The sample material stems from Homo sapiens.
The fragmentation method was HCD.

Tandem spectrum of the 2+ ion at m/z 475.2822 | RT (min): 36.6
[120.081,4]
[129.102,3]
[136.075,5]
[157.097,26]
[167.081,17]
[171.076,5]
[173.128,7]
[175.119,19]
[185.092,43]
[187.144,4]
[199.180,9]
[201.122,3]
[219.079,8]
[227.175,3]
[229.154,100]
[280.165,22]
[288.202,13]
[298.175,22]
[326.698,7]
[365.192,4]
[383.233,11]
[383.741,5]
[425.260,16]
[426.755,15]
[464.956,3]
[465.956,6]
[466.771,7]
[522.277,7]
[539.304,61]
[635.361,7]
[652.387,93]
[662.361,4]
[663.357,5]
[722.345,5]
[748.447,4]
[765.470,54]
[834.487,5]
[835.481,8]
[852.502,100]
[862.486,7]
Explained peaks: y1 at 175.119 | y2 at 288.202 | y3 at 425.260 | y4 at 539.304 | y5 at 652.387 | y5 2+ at 326.698 | y6 at 765.470 | y7 at 852.502 | y7 2+ at 426.755 | b2 at 185.092 | b3 at 298.175 | b6 at 662.361 | y4-NH3 at 522.277 | y5-NH3 at 635.361 | y6-NH3 at 748.447 | y7-H2O at 834.487 | y7-NH3 at 835.481 | b2-H2O at 167.081 | b3-H2O at 280.165 | a2 at 157.097 | precursor-NH3 2+ at 466.771 | int SI-CO at 173.128 | int II-CO at 199.180 | int SI at 201.122 | int II at 227.175 | int INH at 365.192
Suggested sequence: PSIINHIR - firm
Elemental formula: C42H72N14O11
Theoretical neutral mass: 948.5505 Da
Precursor mass error: -0.7 ppm
Backbone bonds with an ion: 7 of 7
Protein match: BTB/POZ domain-containing protein 9 (BTBD9, Q96Q07)
Position in protein: 329-336
Protein's organism: Homo sapiens
Neutral mass: 948.550 Da
Order taken from the database: none